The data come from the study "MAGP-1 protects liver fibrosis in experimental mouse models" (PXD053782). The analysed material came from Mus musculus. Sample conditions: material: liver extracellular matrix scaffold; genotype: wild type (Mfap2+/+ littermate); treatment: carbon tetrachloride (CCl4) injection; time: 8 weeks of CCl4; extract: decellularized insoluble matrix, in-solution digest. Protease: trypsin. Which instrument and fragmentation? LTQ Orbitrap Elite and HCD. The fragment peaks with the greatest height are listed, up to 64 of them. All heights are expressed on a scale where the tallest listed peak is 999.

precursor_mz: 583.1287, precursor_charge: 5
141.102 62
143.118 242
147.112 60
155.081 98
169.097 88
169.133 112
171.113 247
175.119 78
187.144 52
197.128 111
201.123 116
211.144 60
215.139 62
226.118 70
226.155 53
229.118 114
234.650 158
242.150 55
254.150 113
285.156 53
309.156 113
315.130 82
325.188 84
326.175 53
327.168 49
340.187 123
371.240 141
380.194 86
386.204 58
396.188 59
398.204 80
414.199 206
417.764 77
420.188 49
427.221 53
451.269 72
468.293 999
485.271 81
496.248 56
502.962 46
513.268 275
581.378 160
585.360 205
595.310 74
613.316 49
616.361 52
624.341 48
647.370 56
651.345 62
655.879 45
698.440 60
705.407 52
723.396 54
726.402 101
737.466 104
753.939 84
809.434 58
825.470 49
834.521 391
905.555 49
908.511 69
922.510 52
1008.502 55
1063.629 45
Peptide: VEGGAVPLESSVLVTIEPAGTAPGVIPPVR (confidence 0.90)
Mods: none
Elemental formula: C131H219N33O41
Precursor mass error: +0.2 ppm
Bond coverage: 12 of 29
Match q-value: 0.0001
Residues whose order the peaks leave open: V1-E2, G3-A5, P7-E17, P18-A19, G20-T21, G24-V25, P28-V29
Matched peaks: 141.102 is int(PA-CO); 143.118 is int(AV-CO); 155.081 is int(PG); 169.097 is int(PA); 169.133 is int(VP-CO); 171.113 is int(AV); 175.119 is y1; 187.144 is int(TI-CO); 197.128 is int(VP); 201.123 is a2; 211.144 is int(PL); 215.139 is int(TI); 226.118 is int(PAG); 229.118 is b2; 234.650 is y4++; 254.150 is int(PGV); 285.156 is int(GGAV); 315.130 is int(EGGA); 325.188 is int(GAVP); 327.168 is int(PAGT); 340.187 is int(PLE); 371.240 is y3; 386.204 is a5; 396.188 is b5-H2O; 398.204 is int(PAGTA); 414.199 is b5; 417.764 is y8++; 427.221 is int(PLES); 451.269 is y4-NH3; 468.293 is y4; 485.271 is a6; 513.268 is b6; 581.378 is y5; 613.316 is int(PLESSV); 616.361 is y13++; 737.466 is y7; 834.521 is y8; 905.555 is y9; 1008.502 is b11-H2O; 1063.629 is y11